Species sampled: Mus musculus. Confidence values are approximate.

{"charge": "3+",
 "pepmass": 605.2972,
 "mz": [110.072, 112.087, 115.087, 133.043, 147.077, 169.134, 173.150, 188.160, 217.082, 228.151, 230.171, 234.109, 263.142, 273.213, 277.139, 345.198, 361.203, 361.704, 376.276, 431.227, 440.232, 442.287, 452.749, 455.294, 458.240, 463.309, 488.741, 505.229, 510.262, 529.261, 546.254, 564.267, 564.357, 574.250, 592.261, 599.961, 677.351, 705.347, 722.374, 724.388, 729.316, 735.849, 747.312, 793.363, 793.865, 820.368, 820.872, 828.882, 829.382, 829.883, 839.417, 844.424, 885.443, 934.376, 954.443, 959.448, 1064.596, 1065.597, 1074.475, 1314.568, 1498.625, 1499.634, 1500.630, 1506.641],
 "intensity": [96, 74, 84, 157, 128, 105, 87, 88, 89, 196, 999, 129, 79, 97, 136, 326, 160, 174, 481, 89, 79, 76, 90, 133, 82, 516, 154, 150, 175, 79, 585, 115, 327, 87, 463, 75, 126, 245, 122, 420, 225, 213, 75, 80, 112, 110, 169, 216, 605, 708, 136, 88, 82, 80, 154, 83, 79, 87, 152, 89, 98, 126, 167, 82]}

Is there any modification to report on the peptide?
Yes, specifically a TMT 6/10/11-plex tag on the N-terminus, carbamidomethylation on C2, carbamidomethylation on C8 and a TMT 6/10/11-plex tag on K11.

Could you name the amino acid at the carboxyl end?
Lysine, i.e. K.

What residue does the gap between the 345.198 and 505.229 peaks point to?
Spacing 160.031 -> cysteine (C) with carbamidomethylation, residue mass 160.031.

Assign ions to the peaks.
376.276,y1 +K[TMT6plex]
463.309,y2 +S
564.357,y3 +T
724.388,y4 +C[Carbamidomethyl]
345.198,b1 +[TMT6plex]-D
505.229,b2 +C[Carbamidomethyl]
592.261,b3 +S
705.347,b4 +L
431.227,b5++ +R
488.741,b6++ +D
574.250,b3-H2O
844.424,b5-NH3
959.448,b6-NH3
564.267,a3
677.351,a4
112.087,imm(R-NH3)
133.043,imm(C(cam))
230.171,intact tag

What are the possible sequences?
[TMT6plex]-DC[Carbamidomethyl]SLRDNC[Carbamidomethyl]TSK[TMT6plex]
Confidence: 90%

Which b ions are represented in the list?
b1, b2, b3, b4, b5 and b6.

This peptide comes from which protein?
UDP-sugar transporter protein SLC35A5 (Slc35a5, Q921R7), residues 211 to 221.

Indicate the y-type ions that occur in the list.
y1, y2, y3 and y4.